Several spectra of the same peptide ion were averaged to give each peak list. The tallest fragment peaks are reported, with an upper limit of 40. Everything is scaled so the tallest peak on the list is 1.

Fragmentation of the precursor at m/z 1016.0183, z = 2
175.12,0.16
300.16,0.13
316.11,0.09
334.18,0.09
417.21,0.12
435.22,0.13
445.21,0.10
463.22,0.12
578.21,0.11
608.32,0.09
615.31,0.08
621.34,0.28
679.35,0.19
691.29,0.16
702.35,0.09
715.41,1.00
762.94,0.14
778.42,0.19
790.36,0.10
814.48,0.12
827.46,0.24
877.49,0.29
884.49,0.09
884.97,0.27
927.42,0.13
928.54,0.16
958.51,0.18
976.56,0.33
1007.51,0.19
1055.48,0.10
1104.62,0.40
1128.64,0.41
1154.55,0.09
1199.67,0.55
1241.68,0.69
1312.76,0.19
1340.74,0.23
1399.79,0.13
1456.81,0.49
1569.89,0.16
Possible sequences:
1. DF[+0.9840]NEALVHQVVVAYAAGAR (99%)
Modified residues: deamidation on F2; Elemental formula: C91H139N25O28; Explained intensity: 51%; Bond coverage: 14 of 18; Order not shown by the fragments: Y14-A18
Annotated peaks:
175.12,0.16 [y1]
300.16,0.13 [none]
316.11,0.09 [none]
334.18,0.09 [int VAY]
417.21,0.12 [none]
435.22,0.13 [none]
445.21,0.10 [none]
463.22,0.12 [none]
578.21,0.11 [b5]
608.32,0.09 [y6]
615.31,0.08 [none]
621.34,0.28 [y12^2+]
679.35,0.19 [y7]
691.29,0.16 [b6]
702.35,0.09 [none]
715.41,1.00 [none]
762.94,0.14 [y15^2+]
778.42,0.19 [y8]
790.36,0.10 [b7]
814.48,0.12 [none]
827.46,0.24 [y16^2+]
877.49,0.29 [y9]
884.49,0.09 [y17^2+]
884.97,0.27 [none]
927.42,0.13 [b8]
928.54,0.16 [none]
958.51,0.18 [y18^2+]
976.56,0.33 [y10]
1007.51,0.19 [precursor-17^2+]
1055.48,0.10 [b9]
1104.62,0.40 [y11]
1128.64,0.41 [none]
1154.55,0.09 [b10]
1199.67,0.55 [none]
1241.68,0.69 [y12]
1312.76,0.19 [none]
1340.74,0.23 [y13]
1399.79,0.13 [none]
1456.81,0.49 [none]
1569.89,0.16 [none]

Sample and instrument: The sample comes from Escherichia coli. Frag. method: HCD.